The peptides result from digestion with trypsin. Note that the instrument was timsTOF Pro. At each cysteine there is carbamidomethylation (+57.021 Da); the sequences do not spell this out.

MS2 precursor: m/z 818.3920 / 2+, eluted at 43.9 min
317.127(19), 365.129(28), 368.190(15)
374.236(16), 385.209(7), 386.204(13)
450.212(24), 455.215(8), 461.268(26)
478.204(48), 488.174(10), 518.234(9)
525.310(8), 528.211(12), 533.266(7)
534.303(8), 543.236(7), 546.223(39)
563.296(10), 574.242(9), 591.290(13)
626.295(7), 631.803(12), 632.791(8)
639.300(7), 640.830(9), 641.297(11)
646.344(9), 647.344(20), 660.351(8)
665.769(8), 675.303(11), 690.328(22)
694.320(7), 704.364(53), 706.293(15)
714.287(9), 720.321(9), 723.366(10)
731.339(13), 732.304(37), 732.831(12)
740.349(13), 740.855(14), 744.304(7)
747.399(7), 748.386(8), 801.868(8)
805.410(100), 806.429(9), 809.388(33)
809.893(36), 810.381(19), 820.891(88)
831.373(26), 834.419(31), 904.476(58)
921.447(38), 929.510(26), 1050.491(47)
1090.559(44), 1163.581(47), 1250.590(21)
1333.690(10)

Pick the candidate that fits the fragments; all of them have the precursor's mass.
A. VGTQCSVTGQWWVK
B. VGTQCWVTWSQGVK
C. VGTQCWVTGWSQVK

Answer: C (VGTQCWVTGWSQVK).

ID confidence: firm
Fragment matches: y3 = 374.236 | y4 = 461.268 | y5 = 647.344 | y6 = 704.364 | y7 = 805.410 | y8 = 904.476 | y9 = 1090.559 | y10 = 1250.590 | y12(2+) = 740.349 | b4 = 386.204 | b5 = 546.223 | b6 = 732.304 | b7 = 831.373 | y12-18(2+) = 731.339 | b4-18 = 368.190 | b5-18 = 528.211 | b6-18 = 714.287 | a5 = 518.234 | precursor-18(2+) = 809.388 | internal-QCWV = 574.242 | y12(2+) 13C = 740.855 | precursor-18(2+) 13C = 809.893